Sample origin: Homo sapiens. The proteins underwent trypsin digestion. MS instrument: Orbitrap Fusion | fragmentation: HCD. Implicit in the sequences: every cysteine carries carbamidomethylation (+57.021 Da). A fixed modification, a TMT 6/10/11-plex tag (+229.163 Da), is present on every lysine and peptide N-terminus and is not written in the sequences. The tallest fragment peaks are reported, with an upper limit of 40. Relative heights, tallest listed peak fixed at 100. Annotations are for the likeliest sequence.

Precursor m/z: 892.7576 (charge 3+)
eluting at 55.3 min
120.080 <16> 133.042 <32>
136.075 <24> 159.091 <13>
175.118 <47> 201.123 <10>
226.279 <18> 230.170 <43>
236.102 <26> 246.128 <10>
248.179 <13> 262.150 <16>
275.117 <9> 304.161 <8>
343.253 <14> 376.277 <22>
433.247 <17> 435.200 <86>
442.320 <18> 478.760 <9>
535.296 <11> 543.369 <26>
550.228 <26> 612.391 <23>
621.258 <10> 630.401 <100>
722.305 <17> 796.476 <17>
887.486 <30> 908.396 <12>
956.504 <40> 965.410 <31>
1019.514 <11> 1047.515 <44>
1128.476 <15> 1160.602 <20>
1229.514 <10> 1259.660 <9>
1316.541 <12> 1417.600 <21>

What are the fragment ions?
175.118 [y1 +R]; 304.161 [y2 +E]; 435.200 [y3 +M]; 550.228 [y4 +N(+0.98)]; 621.258 [y5 +A]; 722.305 [y6 +T]; 908.396 [y7 +W]; 965.410 [y8 +G]; 1128.476 [y9 +Y]; 1229.514 [y10 +T]; 1316.541 [y11 +S]; 1417.600 [y12 +T]; 343.253 [b1 +L]; 442.320 [b2 +V]; 543.369 [b3 +T]; 630.401 [b4 +S]; 887.486 [b6 +PC]; 1047.515 [b7 +C]; 1160.602 [b8 +I]; 1259.660 [b9 +V]; 612.391 [b4-H2O]; 1019.514 [a7]; 201.123 [int VT]; 133.042 [Imm-C(cam)]; 136.075 [Imm-Y]; 159.091 [Imm-W]; 230.170 [intact tag]

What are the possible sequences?
LVTSPCCIVTSTYGWTAN(+0.98)MER
Probability: 99%

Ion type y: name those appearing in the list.
y1, y2, y3, y4, y5, y6, y7, y8, y9, y10, y11 and y12.